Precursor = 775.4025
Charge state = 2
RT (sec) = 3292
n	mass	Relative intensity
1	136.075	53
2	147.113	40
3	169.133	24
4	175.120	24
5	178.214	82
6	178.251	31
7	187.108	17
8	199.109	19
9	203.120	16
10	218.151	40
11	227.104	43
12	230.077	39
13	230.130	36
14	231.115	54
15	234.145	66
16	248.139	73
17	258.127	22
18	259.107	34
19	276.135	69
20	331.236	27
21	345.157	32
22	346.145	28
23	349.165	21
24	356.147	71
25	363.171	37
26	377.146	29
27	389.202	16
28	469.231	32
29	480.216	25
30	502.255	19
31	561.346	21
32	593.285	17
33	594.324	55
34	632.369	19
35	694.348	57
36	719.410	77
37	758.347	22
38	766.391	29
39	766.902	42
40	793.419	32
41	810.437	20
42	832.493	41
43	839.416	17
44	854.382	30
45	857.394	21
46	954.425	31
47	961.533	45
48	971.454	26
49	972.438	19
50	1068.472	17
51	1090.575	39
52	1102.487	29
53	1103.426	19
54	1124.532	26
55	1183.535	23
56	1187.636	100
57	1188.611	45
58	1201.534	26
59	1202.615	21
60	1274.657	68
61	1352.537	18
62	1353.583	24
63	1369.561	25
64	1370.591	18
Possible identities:
- QFSPEEISAMVLAK, 99%
Monoisotopic mass: 1548.7858 Da
Mass error: +3.0 ppm
Share of listed intensity explained: 57%
Backbone bonds with an ion: 11 of 13
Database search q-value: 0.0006
Neutral mass: 1548.790 Da
Order not fixed by the main ion series: Q1-F2, M10-V11
Fragment annotation: 1187.636 = y11, 719.410 = y7, 248.139 = a2, 356.147 = internal PEE, 276.135 = b2, 1274.657 = y12, 594.324 = y11++, 231.115 = internal MV, 961.533 = y9, 227.104 = internal PE, 766.902 = parent-NH3++, 832.493 = y8, 147.113 = y1, 218.151 = y2, 1090.575 = y10, 363.171 = b3, 259.107 = b2-NH3, 345.157 = b3-H2O, 469.231 = internal PEEI, 1102.487 = b10-H2O, 766.391 = parent-H2O++, 346.145 = b3-NH3, 331.236 = y3, 971.454 = b9-H2O, 1201.534 = b11-H2O, 258.127 = b2-H2O, 561.346 = y5, 199.109 = internal PE-CO, 632.369 = y6, 972.438 = b9-NH3, 203.120 = internal MV-CO

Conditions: In terms of species, the sample is from Pyropia haitanensis. Sample details: material: thalli; treatment: hydrated (control). The digest was prepared with trypsin. Fragmentation: HCD; instrument: Orbitrap Fusion Lumos.